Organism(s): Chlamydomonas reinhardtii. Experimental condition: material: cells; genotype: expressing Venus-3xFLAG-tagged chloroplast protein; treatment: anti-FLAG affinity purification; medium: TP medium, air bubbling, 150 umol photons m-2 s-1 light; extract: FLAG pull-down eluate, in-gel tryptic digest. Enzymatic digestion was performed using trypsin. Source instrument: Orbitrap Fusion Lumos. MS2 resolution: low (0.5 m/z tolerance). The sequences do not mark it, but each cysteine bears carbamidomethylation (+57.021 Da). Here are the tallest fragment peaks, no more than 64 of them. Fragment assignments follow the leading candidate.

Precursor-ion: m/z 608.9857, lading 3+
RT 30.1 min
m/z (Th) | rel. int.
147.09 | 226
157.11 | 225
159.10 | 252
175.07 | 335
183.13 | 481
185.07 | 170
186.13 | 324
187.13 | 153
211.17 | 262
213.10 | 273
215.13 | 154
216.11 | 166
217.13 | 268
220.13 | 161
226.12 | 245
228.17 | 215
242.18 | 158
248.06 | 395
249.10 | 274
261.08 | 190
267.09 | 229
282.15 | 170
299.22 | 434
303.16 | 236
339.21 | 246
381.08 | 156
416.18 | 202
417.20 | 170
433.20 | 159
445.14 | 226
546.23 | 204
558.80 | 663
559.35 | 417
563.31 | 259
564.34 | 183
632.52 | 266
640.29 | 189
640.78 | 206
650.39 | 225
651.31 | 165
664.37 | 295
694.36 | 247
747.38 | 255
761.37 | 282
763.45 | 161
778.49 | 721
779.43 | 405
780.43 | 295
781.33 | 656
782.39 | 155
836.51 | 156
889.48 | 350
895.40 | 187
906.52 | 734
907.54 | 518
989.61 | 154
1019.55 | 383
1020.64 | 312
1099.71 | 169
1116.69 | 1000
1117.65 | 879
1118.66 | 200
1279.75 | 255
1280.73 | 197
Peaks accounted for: 147.09 (y1), 220.13 (a2), 248.06 (b2), 282.15 (y4 2+), 303.16 (y2), 416.18 (y3 or b4-NH3), 433.20 (b4), 546.23 (b5), 558.80 (y9 2+), 563.31 (y4), 640.78 (y10 2+), 664.37 (y5), 778.49 (y6), 779.43 (y6 isotope), 906.52 (y7), 907.54 (y7 isotope), 1019.55 (y8), 1020.64 (y8 isotope), 1116.69 (y9), 1117.65 (y9 isotope), 1279.75 (y10), 1280.73 (y10 isotope)
Putative peptide: SCQGIYPLQNTFIRK
Estimated confidence: 99%
Modified residues: only the fixed ones; Bond coverage: 11 of 14; Protein: Small ribosomal subunit protein eS1 (CHLREDRAFT_168484, A8HS48); Protein's organism: Chlamydomonas reinhardtii; Observed mass: 1823.935 Da; Order not fixed by the main ion series: S1-C2, Q3-G4, F12-I13